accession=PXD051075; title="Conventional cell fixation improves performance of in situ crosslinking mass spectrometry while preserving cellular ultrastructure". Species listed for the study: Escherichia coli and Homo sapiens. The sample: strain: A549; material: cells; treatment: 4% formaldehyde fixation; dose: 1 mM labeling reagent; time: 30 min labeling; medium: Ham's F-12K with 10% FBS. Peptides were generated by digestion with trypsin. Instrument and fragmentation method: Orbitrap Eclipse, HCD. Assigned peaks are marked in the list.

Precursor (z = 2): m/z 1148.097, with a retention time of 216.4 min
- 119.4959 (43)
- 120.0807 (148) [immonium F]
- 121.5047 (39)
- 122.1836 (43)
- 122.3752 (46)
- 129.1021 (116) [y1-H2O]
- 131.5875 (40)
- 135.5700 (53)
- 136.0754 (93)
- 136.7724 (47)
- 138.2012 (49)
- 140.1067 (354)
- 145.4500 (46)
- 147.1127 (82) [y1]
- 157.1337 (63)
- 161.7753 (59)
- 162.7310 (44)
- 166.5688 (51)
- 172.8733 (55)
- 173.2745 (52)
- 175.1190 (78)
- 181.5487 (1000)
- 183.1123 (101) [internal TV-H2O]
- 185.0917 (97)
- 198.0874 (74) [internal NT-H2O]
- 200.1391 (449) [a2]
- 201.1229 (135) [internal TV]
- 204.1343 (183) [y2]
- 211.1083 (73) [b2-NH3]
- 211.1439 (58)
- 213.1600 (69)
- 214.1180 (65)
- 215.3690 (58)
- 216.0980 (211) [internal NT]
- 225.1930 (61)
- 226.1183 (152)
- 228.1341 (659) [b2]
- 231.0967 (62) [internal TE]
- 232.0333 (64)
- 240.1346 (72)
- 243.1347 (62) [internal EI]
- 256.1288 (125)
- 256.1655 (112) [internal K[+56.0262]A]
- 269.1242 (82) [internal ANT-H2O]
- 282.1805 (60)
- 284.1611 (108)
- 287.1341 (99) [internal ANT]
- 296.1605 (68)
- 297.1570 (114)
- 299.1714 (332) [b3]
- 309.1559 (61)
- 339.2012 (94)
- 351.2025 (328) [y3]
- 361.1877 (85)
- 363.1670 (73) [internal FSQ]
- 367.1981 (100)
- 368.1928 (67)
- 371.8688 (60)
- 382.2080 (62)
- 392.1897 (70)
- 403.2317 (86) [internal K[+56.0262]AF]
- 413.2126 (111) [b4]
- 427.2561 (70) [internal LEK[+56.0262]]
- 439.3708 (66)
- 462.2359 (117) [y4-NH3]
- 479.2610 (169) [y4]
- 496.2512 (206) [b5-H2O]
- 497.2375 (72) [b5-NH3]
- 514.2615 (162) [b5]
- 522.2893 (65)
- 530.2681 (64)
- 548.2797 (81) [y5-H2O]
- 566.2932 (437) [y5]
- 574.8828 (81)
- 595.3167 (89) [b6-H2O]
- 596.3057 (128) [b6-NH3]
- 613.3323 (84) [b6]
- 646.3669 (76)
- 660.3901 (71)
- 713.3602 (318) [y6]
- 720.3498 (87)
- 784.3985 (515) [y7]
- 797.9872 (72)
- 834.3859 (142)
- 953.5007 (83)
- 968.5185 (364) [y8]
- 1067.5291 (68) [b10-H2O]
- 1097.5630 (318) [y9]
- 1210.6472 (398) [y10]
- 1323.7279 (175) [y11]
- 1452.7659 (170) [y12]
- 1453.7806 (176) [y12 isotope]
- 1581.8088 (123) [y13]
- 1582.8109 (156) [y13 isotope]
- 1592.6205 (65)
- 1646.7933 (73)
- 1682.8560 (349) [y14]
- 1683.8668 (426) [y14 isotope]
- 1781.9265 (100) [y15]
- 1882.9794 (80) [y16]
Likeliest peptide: NLANTVTEEILEK[+56.0262]AFSQFGK
Confidence: fairly confident, 90%
Could also be: none
Modifications: propionylation on K13 | Elemental formula: C103H163N25O34 | Calculated monoisotopic mass: 2294.1794 Da | Bond coverage: 18 of 19 | Protein match: Heterogeneous nuclear ribonucleoprotein Q (SYNCRIP, O60506) | Taxon: Homo sapiens | Precursor neutral mass: 2294.179 Da